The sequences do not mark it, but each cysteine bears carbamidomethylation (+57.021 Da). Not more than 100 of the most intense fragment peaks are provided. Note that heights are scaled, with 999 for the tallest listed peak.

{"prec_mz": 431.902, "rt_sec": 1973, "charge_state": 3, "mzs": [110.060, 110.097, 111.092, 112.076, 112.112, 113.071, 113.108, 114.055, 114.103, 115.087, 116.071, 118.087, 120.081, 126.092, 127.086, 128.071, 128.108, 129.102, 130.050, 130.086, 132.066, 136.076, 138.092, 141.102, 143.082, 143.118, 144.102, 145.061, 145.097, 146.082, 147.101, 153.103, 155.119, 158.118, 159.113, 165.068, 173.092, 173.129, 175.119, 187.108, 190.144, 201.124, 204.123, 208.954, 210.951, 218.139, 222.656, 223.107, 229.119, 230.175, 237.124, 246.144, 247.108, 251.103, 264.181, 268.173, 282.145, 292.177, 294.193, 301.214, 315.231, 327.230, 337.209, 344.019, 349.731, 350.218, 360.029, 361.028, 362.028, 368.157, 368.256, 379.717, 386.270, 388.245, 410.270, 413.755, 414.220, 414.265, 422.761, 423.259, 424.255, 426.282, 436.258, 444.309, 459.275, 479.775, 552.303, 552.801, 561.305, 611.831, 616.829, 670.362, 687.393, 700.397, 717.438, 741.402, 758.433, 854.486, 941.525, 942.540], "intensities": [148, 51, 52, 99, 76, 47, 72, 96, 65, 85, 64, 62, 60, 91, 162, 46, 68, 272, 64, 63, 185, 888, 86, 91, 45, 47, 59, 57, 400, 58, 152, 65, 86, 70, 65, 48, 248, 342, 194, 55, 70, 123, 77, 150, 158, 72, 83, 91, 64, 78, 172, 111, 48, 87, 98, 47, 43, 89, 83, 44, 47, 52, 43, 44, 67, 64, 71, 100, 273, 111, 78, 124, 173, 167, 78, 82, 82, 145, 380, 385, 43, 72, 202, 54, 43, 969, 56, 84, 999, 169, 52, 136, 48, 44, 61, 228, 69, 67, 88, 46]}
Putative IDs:
1) ATYSLANERLR (confident)
PTMs: none; Molecular formula: C55H92N18O18; Theoretical neutral mass: 1292.6837 Da; Bonds covered: 8 of 10; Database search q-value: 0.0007; Taxon: Homo sapiens
Annotation: 561.31 y9++ | 479.78 y8++ | 136.08 imm Y | 145.10 a2 | 173.09 b2 | 741.40 y6-NH3 | 436.26 y7++ | 175.12 y1 | 611.83 y10++ | 670.36 y5-NH3 | 379.72 y6++ | 941.53 y8-NH3 | 552.80 y9-NH3++ | 222.66 y3++ | 758.43 y6 | 854.49 y7-NH3 | 552.30 y9-H2O++ | 444.31 y3 | 687.39 y5

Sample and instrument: The material is from Homo sapiens. Sample details: strain: BT245; material: cells; genotype: H3K27M knockout (mutant H3F3A allele disrupted); health: diffuse midline glioma, H3K27-altered; treatment: untreated; medium: tumour stem medium; extract: HLA class I immunoprecipitation (W6/32). A protease was not used on the sample before the peptides were measured. MS/MS on Orbitrap Exploris 480, fragmentation by HCD.